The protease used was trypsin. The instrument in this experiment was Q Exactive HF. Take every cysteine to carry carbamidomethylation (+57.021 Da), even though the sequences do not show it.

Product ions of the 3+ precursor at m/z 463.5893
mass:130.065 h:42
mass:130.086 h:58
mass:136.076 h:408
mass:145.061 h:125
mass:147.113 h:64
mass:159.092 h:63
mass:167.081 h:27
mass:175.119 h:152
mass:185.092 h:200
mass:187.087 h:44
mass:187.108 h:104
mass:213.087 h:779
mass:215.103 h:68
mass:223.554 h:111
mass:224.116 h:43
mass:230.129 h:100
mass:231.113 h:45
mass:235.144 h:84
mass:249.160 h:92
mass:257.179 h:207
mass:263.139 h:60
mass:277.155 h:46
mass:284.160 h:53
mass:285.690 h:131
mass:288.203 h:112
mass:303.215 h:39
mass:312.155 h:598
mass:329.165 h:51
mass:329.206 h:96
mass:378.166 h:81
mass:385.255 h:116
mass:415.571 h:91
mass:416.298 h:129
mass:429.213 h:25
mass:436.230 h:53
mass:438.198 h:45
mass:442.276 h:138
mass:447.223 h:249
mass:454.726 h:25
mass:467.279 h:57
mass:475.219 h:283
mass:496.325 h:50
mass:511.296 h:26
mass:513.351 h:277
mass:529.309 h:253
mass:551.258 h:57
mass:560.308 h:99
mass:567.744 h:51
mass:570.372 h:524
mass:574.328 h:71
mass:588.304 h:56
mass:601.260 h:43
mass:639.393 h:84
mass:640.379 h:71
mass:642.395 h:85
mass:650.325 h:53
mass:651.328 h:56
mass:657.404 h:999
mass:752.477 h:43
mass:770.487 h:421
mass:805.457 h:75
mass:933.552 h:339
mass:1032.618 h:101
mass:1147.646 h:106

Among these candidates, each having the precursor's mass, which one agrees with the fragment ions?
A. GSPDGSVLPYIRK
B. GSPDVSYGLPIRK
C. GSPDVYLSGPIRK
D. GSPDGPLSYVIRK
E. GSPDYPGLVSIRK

C.

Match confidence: almost certain
Peak assignments:
* 657.40 = y6
* 213.09 = internal PD
* 312.16 = internal PDV
* 570.37 = y5
* 770.49 = y7
* 136.08 = Imm-Y
* 933.55 = y8
* 475.22 = internal PDVY
* 513.35 = y4
* 257.18 = y4 2+
* 185.09 = internal SP
* 285.69 = y5 2+
* 416.30 = y3
* 145.06 = b2
* 1147.65 = y10
* 187.11 = internal DV-CO
* 1032.62 = y9
* 329.21 = y6 2+
* 249.16 = internal YL-CO
* 415.57 = y11 3+
* 639.39 = y6-H2O
* 235.14 = internal VY-CO
* 378.17 = internal DVY
* 640.38 = y6-NH3
* 574.33 = y10 2+
* 215.10 = internal DV
* 147.11 = y1
* 263.14 = internal VY
* 130.09 = y1-NH3
* 467.28 = y8 2+
* 588.30 = internal PDVYL
* 496.33 = y4-NH3
* 277.16 = internal YL
* 438.20 = b5-H2O
* 752.48 = y7-H2O
* 601.26 = b6-H2O
* 303.22 = y2
* 167.08 = internal SP-H2O